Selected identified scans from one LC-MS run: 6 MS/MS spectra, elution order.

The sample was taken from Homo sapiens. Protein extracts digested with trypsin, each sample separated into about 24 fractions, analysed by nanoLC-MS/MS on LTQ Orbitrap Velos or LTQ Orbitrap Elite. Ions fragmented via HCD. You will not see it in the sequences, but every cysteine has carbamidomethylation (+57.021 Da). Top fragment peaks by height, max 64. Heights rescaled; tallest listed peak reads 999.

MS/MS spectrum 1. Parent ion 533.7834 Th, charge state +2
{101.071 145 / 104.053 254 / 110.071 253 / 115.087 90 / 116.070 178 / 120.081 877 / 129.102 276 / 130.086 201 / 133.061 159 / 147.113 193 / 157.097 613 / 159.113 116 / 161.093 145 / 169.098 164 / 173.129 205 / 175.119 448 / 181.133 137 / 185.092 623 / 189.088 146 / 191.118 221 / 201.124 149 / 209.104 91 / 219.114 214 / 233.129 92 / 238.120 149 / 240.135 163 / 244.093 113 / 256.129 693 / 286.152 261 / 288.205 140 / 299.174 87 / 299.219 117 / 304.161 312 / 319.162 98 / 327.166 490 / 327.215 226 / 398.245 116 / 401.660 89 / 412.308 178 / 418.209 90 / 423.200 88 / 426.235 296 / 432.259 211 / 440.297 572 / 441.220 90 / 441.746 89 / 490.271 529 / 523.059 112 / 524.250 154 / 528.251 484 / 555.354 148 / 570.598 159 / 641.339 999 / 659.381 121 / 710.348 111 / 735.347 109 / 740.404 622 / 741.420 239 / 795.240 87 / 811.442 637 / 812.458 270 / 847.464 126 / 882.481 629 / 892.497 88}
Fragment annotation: imm H 110.071, a2 157.097, internal PA 169.098, internal IS-CO 173.129, y1 175.119, b2 185.092, internal IS 201.124, b3-H2O 238.120, internal PAA 240.135, b3 256.129, y2-H2O 286.152, a4 299.174, y2 304.161, b4 327.166, b5 426.235, y3 441.220, y8 2+ 441.746, y9 2+ 490.271, y4 528.251, y5 641.339, y6 740.404, y7 811.442, y8 882.481
Likeliest peptide: SPAAVISHER [confident]
Theoretical neutral mass: 1065.5567 Da; Share of listed intensity explained: 55%; Protein's organism: Homo sapiens

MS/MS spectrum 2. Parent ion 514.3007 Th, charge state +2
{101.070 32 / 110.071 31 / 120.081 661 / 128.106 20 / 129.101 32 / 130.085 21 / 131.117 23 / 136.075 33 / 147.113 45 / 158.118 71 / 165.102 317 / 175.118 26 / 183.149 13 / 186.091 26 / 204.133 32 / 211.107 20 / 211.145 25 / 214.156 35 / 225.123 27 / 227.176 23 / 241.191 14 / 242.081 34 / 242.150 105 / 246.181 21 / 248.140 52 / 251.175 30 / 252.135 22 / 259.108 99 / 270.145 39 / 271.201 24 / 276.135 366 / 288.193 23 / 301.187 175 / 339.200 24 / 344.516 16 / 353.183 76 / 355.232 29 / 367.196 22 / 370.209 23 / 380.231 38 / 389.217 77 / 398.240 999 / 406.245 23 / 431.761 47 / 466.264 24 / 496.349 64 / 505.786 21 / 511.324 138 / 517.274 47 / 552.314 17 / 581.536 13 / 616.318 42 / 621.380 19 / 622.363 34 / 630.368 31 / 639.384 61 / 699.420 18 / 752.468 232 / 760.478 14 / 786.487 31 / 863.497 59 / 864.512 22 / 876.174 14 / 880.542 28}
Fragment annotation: imm Q 101.070, imm F 120.081, y1-H2O 129.101, y1-NH3 130.085, y1 147.113, internal LP-CO 183.149, y2 204.133, internal LP 211.145, internal QL-CO 214.156, internal QL 242.150, a2 248.140, internal PPG 252.135, b2-NH3 259.108, b2 276.135, y3 301.187, internal QLP 339.200, internal LQL 355.232, internal QLQ 370.209, y4-H2O 380.231, b3 389.217, y4 398.240, precursor-NH3 2+ 505.786, y5 511.324, b4 517.274, y6-NH3 622.363, b5 630.368, y6 639.384, y7 752.468, y8-NH3 863.497
Likeliest peptide: FQLQLPPGK [confident]
Theoretical neutral mass: 1026.5862 Da; Share of listed intensity explained: 73%; Protein's organism: Homo sapiens

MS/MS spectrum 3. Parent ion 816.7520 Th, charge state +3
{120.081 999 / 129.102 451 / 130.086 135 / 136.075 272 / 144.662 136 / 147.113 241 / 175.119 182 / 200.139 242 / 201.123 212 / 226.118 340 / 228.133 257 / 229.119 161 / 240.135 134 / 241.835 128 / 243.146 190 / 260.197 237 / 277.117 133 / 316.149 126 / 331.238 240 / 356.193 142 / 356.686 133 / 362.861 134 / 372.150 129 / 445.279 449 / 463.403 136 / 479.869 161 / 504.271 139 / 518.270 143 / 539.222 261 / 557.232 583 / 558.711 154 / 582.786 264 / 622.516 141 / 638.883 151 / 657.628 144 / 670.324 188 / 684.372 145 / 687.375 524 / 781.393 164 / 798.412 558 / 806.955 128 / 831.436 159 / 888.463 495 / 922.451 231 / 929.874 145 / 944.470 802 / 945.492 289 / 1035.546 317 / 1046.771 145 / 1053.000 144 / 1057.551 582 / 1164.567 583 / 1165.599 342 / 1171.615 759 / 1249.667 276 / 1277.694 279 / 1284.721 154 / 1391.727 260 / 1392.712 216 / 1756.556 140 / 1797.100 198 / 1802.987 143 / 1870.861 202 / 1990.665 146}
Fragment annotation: imm F 120.081, y1-H2O 129.102, y1-NH3 130.086, y1 147.113, internal IN-CO 200.139, internal TV 201.123, b2-NH3 226.118, internal IN 228.133, b2 243.146, y2 260.197, internal FE 277.117, y3 331.238, internal NLQ 356.193, internal QEN 372.150, y4 445.279, b10 2+ 518.270, b11 2+ 582.786, b7 684.372, y6 687.375, y7-H2O 798.412, b8 831.436, b9 888.463, y8 944.470, b10 1035.546, y9 1057.551, b11 1164.567, y10 1171.615
Likeliest peptide: NKPTVGSFGFEINLQENQNALK [confident]
Theoretical neutral mass: 2447.2445 Da; Share of listed intensity explained: 58%; Protein's organism: Homo sapiens

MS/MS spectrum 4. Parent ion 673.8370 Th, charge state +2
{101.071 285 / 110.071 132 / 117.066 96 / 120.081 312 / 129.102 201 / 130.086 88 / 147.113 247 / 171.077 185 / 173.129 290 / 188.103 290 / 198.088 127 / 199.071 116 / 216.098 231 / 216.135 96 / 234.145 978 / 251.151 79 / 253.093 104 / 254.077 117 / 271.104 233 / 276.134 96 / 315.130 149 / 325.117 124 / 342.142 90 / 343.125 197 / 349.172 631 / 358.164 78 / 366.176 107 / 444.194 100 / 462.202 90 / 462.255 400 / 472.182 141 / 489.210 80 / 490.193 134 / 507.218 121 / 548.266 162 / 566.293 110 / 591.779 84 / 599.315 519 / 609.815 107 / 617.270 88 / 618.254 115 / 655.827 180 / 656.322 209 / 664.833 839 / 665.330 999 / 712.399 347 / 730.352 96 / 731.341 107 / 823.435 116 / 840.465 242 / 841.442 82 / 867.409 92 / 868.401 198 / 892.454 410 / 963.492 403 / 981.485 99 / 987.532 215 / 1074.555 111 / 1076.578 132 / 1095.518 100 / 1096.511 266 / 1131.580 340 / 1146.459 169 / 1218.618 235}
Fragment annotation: a1 101.071, imm H 110.071, imm F 120.081, y1-H2O 129.102, y1-NH3 130.086, y1 147.113, a2 188.103, b2-H2O 198.088, b2-NH3 199.071, b2 216.098, y2-H2O 216.135, y2 234.145, internal LH 251.151, internal FQ 276.134, b4-H2O 342.142, b4-NH3 343.125, y3 349.172, internal HLD 366.176, y4 462.255, b5-H2O 489.210, b5-NH3 490.193, b5 507.218, b10-H2O 2+ 548.266, y10 2+ 566.293, b11-H2O 2+ 591.779, y5 599.315, y11 2+ 609.815, b6-H2O 617.270, b6-NH3 618.254, precursor-H2O 2+ 664.833, precursor-NH3 2+ 665.330, y6 712.399, b7-H2O 730.352, b7-NH3 731.341, y7-NH3 823.435, y7 840.465, b8-H2O 867.409, b8-NH3 868.401, b9-NH3 981.485, y8 987.532, y9 1074.555, b10-H2O 1095.518, b10-NH3 1096.511, y10 1131.580, y11 1218.618
Likeliest peptide: QSGSFQLHLDSK [confident]
Theoretical neutral mass: 1345.6626 Da; Share of listed intensity explained: 76%; Protein's organism: Homo sapiens

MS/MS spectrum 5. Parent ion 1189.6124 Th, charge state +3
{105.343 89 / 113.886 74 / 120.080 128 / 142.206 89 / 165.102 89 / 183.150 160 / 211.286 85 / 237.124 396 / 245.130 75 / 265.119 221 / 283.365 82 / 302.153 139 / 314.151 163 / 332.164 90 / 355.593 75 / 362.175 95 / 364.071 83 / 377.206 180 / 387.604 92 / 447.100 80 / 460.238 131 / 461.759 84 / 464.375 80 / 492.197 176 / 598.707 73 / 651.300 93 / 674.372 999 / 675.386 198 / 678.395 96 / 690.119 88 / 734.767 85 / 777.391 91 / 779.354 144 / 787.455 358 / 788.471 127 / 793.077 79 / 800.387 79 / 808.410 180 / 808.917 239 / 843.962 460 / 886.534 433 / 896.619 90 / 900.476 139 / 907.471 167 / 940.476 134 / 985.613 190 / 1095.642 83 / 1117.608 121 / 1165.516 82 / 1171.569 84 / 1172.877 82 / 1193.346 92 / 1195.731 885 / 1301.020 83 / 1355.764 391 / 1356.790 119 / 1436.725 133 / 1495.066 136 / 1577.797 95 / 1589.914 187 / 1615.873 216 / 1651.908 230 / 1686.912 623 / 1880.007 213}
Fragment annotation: imm F 120.080, a2 237.124, internal PF 245.130, b2 265.119, internal PFG 302.153, internal PSF-H2O 314.151, internal PSF 332.164, b3 362.175, y3 377.206, y6 674.372, y12 2+ 678.395, internal PFGWYQ 779.354, y7 787.455, y15 2+ 843.962, y8 886.534, b16 2+ 940.476, b9 1171.569, y11 1195.731, y12 1355.764, y15 1686.912
Likeliest peptide: TYPFGWYQKPIAQNNAPSFCPLVVLPSLTEK with an M+1 precursor [probable]
Theoretical neutral mass: 3564.8115 Da; Share of listed intensity explained: 54%; Protein's organism: Homo sapiens

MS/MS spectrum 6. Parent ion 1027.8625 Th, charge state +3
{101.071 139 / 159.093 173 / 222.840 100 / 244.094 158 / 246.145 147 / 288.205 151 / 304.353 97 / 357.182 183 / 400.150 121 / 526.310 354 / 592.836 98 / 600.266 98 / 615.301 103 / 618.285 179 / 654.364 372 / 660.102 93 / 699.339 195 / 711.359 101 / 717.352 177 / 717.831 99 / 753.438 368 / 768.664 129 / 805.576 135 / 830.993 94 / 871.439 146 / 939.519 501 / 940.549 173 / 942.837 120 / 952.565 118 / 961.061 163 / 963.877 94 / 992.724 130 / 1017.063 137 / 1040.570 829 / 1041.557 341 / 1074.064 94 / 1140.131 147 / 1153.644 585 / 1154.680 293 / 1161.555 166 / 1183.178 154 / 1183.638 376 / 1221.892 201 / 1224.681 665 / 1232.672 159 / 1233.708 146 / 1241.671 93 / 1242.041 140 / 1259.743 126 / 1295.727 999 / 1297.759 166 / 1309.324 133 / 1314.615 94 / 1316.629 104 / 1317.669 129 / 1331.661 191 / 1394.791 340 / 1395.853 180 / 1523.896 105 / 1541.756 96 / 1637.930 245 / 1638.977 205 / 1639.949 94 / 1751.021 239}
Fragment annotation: imm Q 101.071, imm W 159.093, internal DQ 244.094, y2 288.205, y4 526.310, b7-H2O 600.266, b7 618.285, y5 654.364, b8-H2O 699.339, b8 717.352, y6 753.438, y7 939.519, y8 1040.570, y9 1153.644, y10 1224.681, y22 2+ 1232.672, y11 1295.727, b14-NH3 1314.615, y12 1394.791
Likeliest peptide: LSSGSGEVSGNWGLLDQVAALTWVQTHIR [probable]
Theoretical neutral mass: 3080.5679 Da; Share of listed intensity explained: 49%; Protein's organism: Homo sapiens